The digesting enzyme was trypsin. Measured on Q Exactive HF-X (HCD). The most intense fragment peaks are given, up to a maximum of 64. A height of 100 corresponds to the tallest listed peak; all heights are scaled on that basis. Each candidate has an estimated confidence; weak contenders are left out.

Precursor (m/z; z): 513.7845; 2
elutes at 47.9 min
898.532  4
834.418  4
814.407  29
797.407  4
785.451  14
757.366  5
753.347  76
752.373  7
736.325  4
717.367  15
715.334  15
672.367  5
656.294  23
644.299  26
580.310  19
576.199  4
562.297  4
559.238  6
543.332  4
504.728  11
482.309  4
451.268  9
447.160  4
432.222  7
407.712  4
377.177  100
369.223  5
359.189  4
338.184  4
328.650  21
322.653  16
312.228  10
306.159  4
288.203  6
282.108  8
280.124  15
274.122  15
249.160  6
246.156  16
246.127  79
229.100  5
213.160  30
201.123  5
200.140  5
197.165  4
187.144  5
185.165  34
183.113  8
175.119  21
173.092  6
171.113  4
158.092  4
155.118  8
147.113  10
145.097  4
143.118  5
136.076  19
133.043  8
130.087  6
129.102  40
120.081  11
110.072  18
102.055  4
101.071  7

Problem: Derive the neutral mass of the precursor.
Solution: 1025.554 Da = 2 × (m/z − 1.00728).

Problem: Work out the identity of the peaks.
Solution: 158.092 y1-NH3 | 175.119 y1 | 185.165 a2 | 213.160 b2 | 246.156 y2 | 312.228 b3 | 322.653 y6^2 | 407.712 y8^2 | 432.222 y4 | 644.299 y6 | 715.334 y7 | 814.407 y8

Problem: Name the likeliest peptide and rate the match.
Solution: LVVAPDADAR [99%]

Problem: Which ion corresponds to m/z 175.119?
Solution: It is y1 at m/z 175.119: the last residue (R), charge 1+.

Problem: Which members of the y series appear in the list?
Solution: y1, y2, y4, y6, y7 and y8.